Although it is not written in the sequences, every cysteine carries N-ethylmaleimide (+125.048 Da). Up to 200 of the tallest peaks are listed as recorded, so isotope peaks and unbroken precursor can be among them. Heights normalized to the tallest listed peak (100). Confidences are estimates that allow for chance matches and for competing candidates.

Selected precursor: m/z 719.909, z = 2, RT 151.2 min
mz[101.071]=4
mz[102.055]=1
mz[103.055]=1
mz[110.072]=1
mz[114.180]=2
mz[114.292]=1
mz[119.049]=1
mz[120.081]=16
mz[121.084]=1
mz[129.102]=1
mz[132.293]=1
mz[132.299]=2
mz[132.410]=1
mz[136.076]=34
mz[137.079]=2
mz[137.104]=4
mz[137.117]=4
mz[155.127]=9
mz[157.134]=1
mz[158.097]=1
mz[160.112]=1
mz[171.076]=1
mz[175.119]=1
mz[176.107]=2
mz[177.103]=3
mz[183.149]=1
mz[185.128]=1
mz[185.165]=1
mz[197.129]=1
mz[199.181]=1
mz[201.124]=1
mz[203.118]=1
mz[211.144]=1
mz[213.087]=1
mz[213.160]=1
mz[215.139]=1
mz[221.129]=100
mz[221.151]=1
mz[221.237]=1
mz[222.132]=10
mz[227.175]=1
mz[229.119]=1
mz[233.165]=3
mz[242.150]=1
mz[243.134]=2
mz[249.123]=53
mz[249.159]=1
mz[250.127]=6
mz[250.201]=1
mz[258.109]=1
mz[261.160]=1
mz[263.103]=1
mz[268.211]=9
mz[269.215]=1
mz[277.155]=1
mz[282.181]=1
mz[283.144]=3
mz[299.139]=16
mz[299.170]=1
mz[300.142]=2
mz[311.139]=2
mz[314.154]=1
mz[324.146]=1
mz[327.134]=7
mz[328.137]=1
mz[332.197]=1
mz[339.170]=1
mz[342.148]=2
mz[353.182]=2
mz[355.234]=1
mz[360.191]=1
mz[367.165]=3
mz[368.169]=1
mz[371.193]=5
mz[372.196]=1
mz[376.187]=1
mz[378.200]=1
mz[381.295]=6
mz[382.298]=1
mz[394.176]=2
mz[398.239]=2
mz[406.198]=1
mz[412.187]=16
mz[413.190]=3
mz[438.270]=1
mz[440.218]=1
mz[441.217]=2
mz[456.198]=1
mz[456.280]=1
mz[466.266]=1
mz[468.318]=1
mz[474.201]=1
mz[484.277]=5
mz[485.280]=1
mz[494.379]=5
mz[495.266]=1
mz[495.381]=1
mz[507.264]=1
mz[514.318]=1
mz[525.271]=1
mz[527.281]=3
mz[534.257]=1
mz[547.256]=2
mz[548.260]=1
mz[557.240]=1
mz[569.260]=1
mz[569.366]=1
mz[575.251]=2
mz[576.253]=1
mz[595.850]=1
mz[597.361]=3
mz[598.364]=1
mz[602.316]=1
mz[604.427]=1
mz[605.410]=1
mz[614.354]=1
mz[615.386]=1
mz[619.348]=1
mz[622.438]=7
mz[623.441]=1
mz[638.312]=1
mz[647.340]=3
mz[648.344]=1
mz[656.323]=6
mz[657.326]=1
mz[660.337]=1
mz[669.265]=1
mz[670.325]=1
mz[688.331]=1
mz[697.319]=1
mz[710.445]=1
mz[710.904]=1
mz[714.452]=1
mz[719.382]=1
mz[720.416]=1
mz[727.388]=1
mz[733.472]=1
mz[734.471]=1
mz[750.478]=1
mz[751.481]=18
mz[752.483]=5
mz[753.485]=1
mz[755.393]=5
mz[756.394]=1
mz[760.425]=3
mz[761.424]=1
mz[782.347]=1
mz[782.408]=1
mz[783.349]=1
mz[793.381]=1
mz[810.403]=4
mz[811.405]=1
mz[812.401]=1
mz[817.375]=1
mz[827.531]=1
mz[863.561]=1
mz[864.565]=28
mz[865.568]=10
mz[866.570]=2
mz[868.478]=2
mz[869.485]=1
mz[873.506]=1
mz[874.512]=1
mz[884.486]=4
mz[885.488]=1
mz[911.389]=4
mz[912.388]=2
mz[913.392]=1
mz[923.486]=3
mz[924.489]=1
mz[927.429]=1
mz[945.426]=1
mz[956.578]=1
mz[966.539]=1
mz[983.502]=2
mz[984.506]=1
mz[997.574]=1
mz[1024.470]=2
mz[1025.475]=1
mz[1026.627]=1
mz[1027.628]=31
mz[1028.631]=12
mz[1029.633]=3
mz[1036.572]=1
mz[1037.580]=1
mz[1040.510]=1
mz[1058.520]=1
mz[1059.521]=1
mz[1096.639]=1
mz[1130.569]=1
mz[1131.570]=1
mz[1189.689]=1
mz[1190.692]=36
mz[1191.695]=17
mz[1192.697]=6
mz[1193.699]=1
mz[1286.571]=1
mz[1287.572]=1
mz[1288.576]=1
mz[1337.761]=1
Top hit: TFYYLEQLILK(+8.01), probability 99%
Mods: a heavy SILAC label on K11; Calculated monoisotopic mass: 1437.7999 Da; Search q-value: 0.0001; Protein match: 60S ribosomal export protein NMD3 (Nmd3, Q9UB80); Residues: 177-187; Species: Drosophila melanogaster
Matched peaks:
imm Q	101.071
imm E	102.055
imm F	120.081
imm F iso1	121.084
imm Y	136.076
imm Y iso1	137.079
y1-H2O	137.117
y1	155.127
int. LI-CO	199.181
int. LE-CO	215.139
a2	221.129
a2 iso1	222.132
int. LI	227.175
int. QL	242.150
int. LE	243.134
b2	249.123
int. YL-CO	249.159
b2 iso1	250.127
y2-H2O	250.201
int. EQ	258.109
y2	268.211
y2 iso1	269.215
int. YL	277.155
int. FY-CO	283.144
int. YY-CO	299.139
int. YY-CO iso1	300.142
int. FY	311.139
int. YY	327.134
int. YY iso1	328.137
int. LEQ-H2O	353.182
int. QLI	355.234
int. LEQ	371.193
int. LEQ iso1	372.196
y3	381.295
y3 iso1	382.298
b3-H2O	394.176
int. YLE	406.198
b3	412.187
b3 iso1	413.190
int. YYL	440.218
int. QLIL	468.318
int. FYY	474.201
int. LEQL	484.277
int. LEQL iso1	485.280
y4	494.379
y4 iso1	495.381
y8++	514.318
int. YLEQ	534.257
a4	547.256
a4 iso1	548.260
b4-H2O	557.240
int. YYLE	569.260
b4	575.251
b4 iso1	576.253
y9++	595.850
y5-NH3	605.410
y5	622.438
y5 iso1	623.441
a5	660.337
b5-H2O	670.325
b5	688.331
p-H2O++	710.904
y6-H2O	733.472
y6-H2O iso1	734.471
y6	751.481
y6 iso1	752.483
y6 iso2	753.485
b6	817.375
y7	864.565
y7 iso1	865.568
y7 iso2	866.570
b7-H2O	927.429
y8	1027.628
y8 iso1	1028.631
y8 iso2	1029.633
b8-H2O	1040.510
b8	1058.520
b8 iso1	1059.521
y9	1190.692
y9 iso1	1191.695
y9 iso2	1192.697
y9 iso3	1193.699
y10	1337.761

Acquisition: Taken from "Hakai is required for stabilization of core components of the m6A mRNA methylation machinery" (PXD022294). Sample origin: Drosophila melanogaster. Experimental condition: strain: S2R+; material: cells; silac mix: Hakai knockdown (heavy) vs lacZ control knockdown (light), forward. The digestion used trypsin. Instrument and fragmentation method: Q Exactive Plus, HCD.